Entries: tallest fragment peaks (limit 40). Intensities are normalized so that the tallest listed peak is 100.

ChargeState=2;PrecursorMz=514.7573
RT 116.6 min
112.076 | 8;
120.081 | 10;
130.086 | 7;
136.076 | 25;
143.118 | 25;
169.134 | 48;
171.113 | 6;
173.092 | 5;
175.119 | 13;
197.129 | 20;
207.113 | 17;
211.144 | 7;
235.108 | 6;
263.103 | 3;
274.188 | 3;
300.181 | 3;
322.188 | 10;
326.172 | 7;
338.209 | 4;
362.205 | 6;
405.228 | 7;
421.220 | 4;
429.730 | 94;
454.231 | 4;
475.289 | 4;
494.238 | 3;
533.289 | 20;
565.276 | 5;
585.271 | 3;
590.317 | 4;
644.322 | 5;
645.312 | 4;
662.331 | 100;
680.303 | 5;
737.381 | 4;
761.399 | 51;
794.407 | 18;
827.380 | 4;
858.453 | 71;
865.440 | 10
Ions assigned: 120.081 is imm. F | 130.086 is y1-NH3 | 136.076 is imm. Y | 207.113 is a2 | 235.108 is b2 | 362.205 is y3 | 475.289 is y4 | 590.317 is y5 | 737.381 is y6 | 794.407 is y7 | 865.440 is y8
Plausible peptides: {"YAGFDISQK": "99%"}
Theoretical neutral mass: 1027.4975 Da
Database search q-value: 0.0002
Precursor neutral mass: 1027.500 Da
Further peaks fit a co-eluting peptide: AVPVEQMVR (2+), giving 171.113 is b2 | 175.119 is y1 | 274.188 is y2 | 405.228 is y3 | 533.289 is y4 | 662.331 is y5 | 761.399 is y6 | 858.453 is y7

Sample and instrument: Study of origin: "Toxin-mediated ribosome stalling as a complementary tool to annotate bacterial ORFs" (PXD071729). The sample comes from Mycobacterium tuberculosis H37Rv. The digest was prepared with trypsin. The instrument was Orbitrap Eclipse.